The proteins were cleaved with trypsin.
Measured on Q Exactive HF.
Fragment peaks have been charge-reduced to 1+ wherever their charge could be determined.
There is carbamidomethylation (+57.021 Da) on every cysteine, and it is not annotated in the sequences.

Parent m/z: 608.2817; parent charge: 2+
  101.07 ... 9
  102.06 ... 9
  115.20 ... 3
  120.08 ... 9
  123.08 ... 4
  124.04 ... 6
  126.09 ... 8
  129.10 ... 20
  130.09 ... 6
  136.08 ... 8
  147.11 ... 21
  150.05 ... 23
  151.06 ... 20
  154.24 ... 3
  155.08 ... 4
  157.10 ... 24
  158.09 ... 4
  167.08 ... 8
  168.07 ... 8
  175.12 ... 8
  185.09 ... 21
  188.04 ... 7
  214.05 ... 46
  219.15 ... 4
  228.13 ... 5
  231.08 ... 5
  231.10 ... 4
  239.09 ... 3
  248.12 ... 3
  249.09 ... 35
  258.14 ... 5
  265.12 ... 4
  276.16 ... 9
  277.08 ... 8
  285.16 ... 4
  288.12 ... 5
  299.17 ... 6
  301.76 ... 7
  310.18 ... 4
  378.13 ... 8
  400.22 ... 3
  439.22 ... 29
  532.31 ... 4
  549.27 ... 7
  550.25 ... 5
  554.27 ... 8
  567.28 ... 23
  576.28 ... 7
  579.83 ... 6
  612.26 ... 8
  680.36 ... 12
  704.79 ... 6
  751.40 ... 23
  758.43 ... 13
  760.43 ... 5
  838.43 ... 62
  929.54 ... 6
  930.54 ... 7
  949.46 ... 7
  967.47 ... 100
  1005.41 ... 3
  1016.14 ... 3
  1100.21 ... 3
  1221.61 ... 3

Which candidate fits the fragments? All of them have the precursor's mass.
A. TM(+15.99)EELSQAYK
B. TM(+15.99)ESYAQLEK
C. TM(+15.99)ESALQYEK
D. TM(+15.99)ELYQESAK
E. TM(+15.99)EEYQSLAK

It's C: TM(+15.99)ESALQYEK. Matched fragment ions of the b and y series: 6 for A, 7 for B, 10 for C, 5 for D and 5 for E.

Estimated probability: 99%
Assigned peaks:
101.07 immonium Q
102.06 immonium E
129.10 y1-H2O
130.09 y1-NH3
136.08 immonium Y
147.11 y1
185.09 b2-CH4SO
231.08 b2-H2O
249.09 b2
258.14 y2-H2O
276.16 y2
277.08 int M(+15.99)E
288.12 int ESA
378.13 b3
400.22 int SALQ
439.22 y3
549.27 y4-H2O
550.25 y4-NH3
567.28 y4
576.28 precursor-CH4SO(2+)
680.36 y5
751.40 y6
838.43 y7
949.46 y8-H2O
967.47 y8